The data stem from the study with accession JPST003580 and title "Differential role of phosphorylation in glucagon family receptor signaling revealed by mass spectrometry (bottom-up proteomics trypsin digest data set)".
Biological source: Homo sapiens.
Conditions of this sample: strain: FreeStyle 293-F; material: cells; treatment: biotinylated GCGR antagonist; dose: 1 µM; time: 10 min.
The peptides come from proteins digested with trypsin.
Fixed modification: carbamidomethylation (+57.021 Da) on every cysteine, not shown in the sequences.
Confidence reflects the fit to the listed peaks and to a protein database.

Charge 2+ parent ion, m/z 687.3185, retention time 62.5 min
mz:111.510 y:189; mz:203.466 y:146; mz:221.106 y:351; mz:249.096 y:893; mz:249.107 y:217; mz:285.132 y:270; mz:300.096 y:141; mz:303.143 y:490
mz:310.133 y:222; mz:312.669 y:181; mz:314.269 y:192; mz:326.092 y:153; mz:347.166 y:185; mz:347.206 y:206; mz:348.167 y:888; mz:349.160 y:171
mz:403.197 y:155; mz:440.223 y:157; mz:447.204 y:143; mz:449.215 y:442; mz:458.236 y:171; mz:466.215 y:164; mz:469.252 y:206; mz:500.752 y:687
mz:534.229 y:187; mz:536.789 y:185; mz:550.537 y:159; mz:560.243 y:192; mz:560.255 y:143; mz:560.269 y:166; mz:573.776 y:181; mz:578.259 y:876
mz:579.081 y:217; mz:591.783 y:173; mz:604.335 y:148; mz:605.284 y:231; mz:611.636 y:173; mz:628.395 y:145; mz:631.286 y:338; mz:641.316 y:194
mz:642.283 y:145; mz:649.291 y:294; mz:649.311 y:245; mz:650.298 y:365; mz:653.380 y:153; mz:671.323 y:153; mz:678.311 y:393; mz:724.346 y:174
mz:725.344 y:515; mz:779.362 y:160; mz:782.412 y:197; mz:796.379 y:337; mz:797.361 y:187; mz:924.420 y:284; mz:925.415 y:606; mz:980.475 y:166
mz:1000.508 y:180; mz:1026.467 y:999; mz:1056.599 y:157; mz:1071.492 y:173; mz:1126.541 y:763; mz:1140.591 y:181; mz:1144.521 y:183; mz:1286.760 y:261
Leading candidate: (pyro)-QHVTEAFQFHF
Chance of being right: 99%
Modifications: cyclisation to pyroglutamate on the N-terminus | Formula: C66H84N16O17 | Share of listed intensity explained: 47% | Cleavages seen: 7 of 10 | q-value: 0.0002 | Species: Homo sapiens | Measured neutral mass: 1372.622 Da
Fragment assignments:
303.143  y2+ +HF
725.344  y5+ +FQF
796.379  y6+ +A
925.415  y7+ +E
1026.467  y8+ +T
249.096  b2+ +(pyro)-QH
348.167  b3+ +V
449.215  b4+ +T
578.259  b5+ +E
649.291  b6+ +A
924.420  b8+ +FQ
1071.492  b9+ +F
285.132  y2-H2O+
779.362  y6-NH3+
560.243  b5-H2O+
631.286  b6-H2O+
221.106  a2+
678.311  parent-H2O++